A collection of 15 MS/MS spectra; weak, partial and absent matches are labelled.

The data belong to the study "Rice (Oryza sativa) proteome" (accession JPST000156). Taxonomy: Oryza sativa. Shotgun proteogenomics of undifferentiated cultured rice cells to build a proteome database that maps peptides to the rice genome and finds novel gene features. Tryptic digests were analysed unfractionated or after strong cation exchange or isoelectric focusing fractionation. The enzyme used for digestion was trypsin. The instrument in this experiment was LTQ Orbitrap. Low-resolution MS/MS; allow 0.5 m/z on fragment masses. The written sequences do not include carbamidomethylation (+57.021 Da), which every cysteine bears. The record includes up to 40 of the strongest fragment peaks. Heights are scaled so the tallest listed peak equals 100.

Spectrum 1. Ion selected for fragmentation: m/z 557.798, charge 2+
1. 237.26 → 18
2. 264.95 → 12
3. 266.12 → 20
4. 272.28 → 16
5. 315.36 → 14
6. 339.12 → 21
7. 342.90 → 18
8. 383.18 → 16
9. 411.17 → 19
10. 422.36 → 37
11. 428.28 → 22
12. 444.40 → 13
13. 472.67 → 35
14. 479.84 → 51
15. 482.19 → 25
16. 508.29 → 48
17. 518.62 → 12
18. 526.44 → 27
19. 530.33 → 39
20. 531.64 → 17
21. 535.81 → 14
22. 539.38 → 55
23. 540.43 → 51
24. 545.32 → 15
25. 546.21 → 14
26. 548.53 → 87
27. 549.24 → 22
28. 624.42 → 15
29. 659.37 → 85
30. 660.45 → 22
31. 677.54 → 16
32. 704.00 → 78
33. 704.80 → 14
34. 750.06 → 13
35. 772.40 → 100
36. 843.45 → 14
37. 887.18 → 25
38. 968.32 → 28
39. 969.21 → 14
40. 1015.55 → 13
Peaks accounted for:
mz,ion
383.18,y3
530.33,y4
659.37,y5
772.40,y6
843.45,y7
422.36,y7++
479.84,y8++
1015.55,y9
508.29,y9++
272.28,b3
968.32,b9
266.12,y2-H2O
428.28,a5
548.53,precursor-H2O++
660.45,y5 iso1
969.21,b9 iso1
Plausible peptides:
  VGDALEFVHK | 99%
Bonds covered: 8 of 9

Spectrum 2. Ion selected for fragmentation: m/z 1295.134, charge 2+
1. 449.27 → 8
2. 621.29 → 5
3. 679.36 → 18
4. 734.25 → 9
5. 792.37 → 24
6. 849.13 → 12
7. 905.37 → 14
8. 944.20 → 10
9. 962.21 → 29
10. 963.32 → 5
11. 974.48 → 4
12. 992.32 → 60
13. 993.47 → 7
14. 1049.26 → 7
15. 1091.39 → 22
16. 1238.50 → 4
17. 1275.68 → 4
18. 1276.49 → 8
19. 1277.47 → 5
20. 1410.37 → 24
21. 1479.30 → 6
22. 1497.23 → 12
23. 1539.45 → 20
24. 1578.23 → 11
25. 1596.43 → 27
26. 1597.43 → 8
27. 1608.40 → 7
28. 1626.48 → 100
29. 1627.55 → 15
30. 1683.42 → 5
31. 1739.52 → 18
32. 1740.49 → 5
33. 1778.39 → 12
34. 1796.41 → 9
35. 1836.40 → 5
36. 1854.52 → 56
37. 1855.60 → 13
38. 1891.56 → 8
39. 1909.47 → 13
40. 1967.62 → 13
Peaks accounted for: none
Plausible peptides: none found

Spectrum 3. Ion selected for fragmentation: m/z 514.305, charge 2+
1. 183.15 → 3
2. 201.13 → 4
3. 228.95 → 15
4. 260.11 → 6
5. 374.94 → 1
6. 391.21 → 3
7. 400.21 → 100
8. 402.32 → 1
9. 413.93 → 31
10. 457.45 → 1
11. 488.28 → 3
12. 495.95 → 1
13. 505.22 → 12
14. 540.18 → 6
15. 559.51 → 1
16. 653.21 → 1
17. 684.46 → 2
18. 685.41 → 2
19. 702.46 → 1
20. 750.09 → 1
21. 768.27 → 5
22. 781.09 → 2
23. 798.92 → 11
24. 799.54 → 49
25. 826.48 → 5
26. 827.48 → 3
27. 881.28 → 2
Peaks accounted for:
mz,ion
260.11,y2
488.28,y4
799.54,y7
400.21,y7++
228.95,b2
540.18,b5
768.27,b7
685.41,y6-NH3
391.21,y7-H2O++
201.13,a2
505.22,precursor-H2O++
Plausible peptides:
  LDPTLIDLK | 98%
Bonds covered: 3 of 8 | Source protein: Acetyl-CoA carboxylase 2 (ACC2, B9FK36)

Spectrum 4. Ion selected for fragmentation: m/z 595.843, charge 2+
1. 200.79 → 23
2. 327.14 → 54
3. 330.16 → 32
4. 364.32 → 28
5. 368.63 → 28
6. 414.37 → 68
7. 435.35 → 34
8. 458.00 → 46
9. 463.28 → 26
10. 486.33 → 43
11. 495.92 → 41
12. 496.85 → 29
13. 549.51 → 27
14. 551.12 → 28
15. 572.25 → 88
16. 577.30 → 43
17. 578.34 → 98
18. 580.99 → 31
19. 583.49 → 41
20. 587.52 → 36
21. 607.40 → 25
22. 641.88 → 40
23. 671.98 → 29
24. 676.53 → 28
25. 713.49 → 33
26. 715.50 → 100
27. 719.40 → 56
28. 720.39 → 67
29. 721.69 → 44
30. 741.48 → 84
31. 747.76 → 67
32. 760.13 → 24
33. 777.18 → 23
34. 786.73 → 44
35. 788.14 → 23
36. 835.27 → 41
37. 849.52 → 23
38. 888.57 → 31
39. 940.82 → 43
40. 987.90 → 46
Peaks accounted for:
mz,ion
414.37,y4
715.50,y7
495.92,y9++
676.53,b6
330.16,b3-H2O
Plausible peptides:
  LSFQLSTPLGK | 55%

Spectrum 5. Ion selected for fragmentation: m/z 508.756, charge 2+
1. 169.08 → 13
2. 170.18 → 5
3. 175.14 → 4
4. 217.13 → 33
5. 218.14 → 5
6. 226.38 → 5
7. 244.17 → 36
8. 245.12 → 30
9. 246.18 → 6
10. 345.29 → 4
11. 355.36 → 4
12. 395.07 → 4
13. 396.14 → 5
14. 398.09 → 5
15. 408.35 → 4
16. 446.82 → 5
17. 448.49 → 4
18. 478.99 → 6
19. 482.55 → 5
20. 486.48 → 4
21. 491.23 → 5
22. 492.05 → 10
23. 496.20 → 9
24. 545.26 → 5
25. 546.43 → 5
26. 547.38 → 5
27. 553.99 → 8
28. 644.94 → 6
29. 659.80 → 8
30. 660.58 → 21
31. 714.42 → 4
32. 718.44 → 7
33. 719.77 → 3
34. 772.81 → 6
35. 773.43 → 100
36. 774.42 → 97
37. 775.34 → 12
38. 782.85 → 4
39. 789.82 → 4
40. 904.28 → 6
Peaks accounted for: none
Plausible peptides: no confident match

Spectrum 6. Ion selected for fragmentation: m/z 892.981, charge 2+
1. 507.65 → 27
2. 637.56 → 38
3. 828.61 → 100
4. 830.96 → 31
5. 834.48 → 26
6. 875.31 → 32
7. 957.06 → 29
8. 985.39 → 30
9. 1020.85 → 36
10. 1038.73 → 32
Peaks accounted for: none
Plausible peptides: no confident match

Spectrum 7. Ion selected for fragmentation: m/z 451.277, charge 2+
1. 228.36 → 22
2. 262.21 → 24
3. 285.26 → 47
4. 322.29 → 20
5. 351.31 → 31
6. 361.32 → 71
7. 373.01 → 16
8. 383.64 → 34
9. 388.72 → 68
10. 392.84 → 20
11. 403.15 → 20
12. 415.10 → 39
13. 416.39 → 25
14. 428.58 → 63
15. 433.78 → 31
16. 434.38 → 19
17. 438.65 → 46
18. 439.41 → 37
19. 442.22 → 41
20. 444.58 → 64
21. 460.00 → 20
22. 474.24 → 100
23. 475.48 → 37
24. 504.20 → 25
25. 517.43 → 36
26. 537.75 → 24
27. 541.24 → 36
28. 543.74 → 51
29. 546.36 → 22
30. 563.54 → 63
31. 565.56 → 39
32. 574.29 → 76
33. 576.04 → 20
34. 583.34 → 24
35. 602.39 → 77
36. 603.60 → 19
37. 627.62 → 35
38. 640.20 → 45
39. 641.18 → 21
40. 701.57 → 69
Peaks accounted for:
mz,ion
262.21,y2
361.32,y3
474.24,y4
602.39,y5
701.57,y6
351.31,y6++
541.24,b5
442.22,precursor-H2O++
Plausible peptides:
  LSVQIVSR | 85%
Bonds covered: 5 of 7 | Source protein: Eukaryotic translation initiation factor 3 subunit K (TIF3K1, Q94HF1)

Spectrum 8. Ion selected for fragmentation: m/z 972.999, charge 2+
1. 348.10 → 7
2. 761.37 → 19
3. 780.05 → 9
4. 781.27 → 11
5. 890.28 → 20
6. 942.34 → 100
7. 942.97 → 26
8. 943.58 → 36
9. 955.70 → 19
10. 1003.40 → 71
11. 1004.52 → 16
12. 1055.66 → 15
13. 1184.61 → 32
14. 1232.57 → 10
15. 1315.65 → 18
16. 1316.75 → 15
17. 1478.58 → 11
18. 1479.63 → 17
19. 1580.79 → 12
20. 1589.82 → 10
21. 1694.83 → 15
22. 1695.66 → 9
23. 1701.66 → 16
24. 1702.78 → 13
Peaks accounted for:
mz,ion
942.34,y9
1055.66,y10
1184.61,y11
1315.65,y12
1478.58,y13
1694.83,y15
761.37,b6
890.28,b7
1003.40,b8
1701.66,b15
781.27,y14-H2O++
348.10,b3-H2O
1004.52,b8 iso1
1316.75,y12 iso1
1695.66,y15 iso1
1702.78,b15 iso1
Plausible peptides:
  LHDTYMEIPAFQAALPK | 90%
Bonds covered: 7 of 16 | Source protein: glutathione transferase (Os12g0210300, A3CFW5)

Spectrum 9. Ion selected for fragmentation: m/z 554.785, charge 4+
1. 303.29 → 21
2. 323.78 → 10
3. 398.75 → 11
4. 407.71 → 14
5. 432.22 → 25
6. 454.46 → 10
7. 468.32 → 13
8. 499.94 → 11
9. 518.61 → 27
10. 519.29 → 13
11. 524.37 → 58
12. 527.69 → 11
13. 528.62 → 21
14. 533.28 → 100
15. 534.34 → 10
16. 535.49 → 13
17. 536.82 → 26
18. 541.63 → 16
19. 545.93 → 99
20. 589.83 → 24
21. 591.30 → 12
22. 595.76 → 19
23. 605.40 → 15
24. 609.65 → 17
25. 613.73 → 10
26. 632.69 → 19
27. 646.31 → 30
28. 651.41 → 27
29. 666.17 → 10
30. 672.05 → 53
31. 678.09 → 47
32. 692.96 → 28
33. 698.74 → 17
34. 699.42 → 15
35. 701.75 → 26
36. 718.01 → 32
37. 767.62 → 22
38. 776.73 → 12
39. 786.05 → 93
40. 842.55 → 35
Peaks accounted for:
mz,ion
303.29,y2
432.22,y3
533.28,y4
646.31,y5
499.94,y9++
535.49,y10++
718.01,y13++
678.09,y18+++
701.75,b13++
786.05,b15++
524.37,b15+++
842.55,b16++
699.42,y6-H2O
692.96,b13-H2O++
534.34,y4 iso1
Plausible peptides:
  SPSLYPHVEHAPSPALTEQR | 90%
Bonds covered: 9 of 19

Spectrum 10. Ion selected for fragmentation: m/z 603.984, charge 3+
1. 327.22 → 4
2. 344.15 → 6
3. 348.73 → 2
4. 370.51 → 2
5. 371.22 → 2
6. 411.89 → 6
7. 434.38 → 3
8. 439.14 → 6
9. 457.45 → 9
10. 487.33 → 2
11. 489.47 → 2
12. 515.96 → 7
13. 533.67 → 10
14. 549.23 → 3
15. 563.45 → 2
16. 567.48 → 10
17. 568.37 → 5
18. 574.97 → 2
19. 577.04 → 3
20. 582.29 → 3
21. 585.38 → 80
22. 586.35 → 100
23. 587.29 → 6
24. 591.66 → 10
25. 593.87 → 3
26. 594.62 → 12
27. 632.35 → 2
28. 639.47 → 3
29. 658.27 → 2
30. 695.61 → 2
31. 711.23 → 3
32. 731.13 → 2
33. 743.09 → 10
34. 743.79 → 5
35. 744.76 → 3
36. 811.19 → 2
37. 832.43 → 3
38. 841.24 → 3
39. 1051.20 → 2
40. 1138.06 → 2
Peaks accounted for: none
Plausible peptides: unassigned

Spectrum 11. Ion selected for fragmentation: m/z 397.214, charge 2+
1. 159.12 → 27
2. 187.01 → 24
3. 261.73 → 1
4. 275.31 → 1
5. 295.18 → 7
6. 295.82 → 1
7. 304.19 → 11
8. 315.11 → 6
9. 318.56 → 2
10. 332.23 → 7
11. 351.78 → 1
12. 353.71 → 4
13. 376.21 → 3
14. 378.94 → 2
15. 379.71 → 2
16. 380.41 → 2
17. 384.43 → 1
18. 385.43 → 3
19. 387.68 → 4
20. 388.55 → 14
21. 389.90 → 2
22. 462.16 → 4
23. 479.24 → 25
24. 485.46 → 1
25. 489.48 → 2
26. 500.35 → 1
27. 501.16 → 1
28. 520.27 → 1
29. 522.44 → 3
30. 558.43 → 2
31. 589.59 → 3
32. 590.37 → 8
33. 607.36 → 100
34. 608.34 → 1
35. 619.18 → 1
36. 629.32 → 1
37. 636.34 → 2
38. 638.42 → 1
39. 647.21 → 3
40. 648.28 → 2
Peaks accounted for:
mz,ion
332.23,y3
479.24,y4
607.36,y5
304.19,y5++
353.71,y6++
187.01,b2
647.21,b6
159.12,a2
608.34,y5 iso1
Plausible peptides:
  SVQFGQK | 95%
Bonds covered: 5 of 6

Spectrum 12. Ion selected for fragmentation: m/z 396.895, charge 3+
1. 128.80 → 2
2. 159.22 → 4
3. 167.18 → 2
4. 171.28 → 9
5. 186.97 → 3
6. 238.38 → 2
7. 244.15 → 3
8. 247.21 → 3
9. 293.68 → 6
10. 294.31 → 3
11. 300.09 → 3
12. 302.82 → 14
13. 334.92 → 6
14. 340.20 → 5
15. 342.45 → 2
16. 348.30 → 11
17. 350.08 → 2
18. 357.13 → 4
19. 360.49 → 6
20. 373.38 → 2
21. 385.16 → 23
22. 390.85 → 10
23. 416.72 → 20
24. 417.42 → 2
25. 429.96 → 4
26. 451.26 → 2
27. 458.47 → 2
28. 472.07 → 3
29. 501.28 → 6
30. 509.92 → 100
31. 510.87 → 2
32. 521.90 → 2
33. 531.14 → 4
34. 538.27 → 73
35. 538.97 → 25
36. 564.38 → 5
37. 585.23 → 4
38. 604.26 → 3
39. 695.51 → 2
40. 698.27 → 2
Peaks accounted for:
mz,ion
604.26,y5
302.82,y5++
416.72,y7++
509.92,y8++
538.27,y9++
171.28,b2
357.13,b3
585.23,b5
521.90,b9++
390.85,precursor-H2O+++
159.22,immonium W
Plausible peptides:
  LGWIDESIKK | 95%
Bonds covered: 5 of 9 | Source protein: 3-dehydroquinate synthase, chloroplastic (Os09g0539100, A3C117)

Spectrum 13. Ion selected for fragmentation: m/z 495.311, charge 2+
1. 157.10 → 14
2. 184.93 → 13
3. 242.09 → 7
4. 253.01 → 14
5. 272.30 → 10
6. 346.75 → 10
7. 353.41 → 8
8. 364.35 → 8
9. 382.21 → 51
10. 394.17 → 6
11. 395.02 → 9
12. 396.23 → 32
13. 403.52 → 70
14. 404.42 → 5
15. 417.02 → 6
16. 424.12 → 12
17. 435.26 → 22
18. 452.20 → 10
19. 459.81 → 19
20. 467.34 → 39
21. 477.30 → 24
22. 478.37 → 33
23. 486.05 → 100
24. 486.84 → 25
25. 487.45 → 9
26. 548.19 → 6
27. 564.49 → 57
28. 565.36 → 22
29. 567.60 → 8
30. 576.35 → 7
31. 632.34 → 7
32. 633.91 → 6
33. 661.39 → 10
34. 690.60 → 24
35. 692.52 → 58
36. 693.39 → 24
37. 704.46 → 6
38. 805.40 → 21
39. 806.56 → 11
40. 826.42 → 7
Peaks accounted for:
mz,ion
435.26,y3
564.49,y4
692.52,y5
346.75,y5++
805.40,y6
403.52,y6++
459.81,y7++
184.93,b2
394.17,y6-H2O++
157.10,a2 or y1-H2O
486.05,precursor-H2O++
565.36,y4 iso1
693.39,y5 iso1
806.56,y6 iso1
Plausible peptides:
  ALLKEFIR | 85%
Bonds covered: 5 of 7

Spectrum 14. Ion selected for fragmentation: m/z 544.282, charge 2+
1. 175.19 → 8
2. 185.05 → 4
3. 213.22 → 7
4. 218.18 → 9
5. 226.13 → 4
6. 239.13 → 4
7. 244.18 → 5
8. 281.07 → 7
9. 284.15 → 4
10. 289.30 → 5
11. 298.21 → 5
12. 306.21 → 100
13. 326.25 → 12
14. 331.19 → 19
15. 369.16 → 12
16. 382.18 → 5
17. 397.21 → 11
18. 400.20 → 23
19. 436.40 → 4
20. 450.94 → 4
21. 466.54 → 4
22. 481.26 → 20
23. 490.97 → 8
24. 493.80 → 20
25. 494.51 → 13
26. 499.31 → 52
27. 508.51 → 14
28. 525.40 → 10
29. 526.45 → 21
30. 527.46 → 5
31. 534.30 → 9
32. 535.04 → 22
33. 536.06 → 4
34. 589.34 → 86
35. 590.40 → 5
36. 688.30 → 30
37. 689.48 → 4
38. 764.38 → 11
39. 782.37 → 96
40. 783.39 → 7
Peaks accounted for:
mz,ion
175.19,y1
306.21,y2
589.34,y5
688.30,y6
400.20,b4
499.31,b5
782.37,b8
382.18,b4-H2O
481.26,b5-H2O
764.38,b8-H2O
244.18,a3
590.40,y5 iso1
689.48,y6 iso1
783.39,b8 iso1
Plausible peptides:
  VGDKVPADMR | 95%
Bonds covered: 4 of 9

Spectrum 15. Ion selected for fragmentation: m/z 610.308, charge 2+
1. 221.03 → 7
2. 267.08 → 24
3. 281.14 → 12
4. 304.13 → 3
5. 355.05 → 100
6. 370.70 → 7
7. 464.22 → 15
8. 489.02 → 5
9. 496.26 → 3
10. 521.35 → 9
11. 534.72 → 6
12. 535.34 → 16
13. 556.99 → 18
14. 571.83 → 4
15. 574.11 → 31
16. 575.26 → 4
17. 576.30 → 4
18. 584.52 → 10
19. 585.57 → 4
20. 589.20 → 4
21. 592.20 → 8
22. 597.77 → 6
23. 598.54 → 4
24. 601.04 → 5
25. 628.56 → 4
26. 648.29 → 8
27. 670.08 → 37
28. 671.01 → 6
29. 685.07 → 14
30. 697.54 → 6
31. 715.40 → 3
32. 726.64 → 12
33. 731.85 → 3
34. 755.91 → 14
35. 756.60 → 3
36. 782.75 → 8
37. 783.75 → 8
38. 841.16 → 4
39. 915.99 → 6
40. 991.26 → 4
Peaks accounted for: none
Plausible peptides: not identified